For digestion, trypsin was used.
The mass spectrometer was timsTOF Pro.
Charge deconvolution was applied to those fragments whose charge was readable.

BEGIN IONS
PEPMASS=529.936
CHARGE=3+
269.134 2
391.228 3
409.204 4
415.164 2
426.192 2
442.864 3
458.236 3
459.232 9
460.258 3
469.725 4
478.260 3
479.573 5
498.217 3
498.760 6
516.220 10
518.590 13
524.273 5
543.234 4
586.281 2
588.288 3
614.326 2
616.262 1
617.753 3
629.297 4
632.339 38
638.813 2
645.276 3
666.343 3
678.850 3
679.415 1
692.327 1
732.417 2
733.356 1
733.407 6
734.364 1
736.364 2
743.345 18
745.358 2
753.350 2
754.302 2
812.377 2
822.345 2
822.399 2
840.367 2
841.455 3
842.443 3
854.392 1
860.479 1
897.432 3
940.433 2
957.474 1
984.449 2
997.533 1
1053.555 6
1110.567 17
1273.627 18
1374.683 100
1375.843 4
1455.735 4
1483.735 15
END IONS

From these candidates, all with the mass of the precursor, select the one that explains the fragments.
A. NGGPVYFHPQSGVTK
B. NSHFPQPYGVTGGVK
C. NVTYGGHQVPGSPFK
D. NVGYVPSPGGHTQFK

It is C, NVTYGGHQVPGSPFK. A count of matched b and y ions gives 1 for A, 0 for B, 8 for C and 1 for D.

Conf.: 0.99
What each peak is: 391.228 = y3 | 460.258 = y4-H2O | 469.725 = b9-H2O²⁺ | 478.260 = y4 | 498.760 = y9²⁺ | 614.326 = y6-H2O | 632.339 = y6 | 638.813 = b13-H2O²⁺ | 678.850 = y13-H2O²⁺ | 840.367 = b8-NH3 | 841.455 = y8-H2O | 842.443 = y8-NH3 | 1053.555 = y10 | 1110.567 = y11 | 1273.627 = y12 | 1374.683 = y13 | 1455.735 = y14-H2O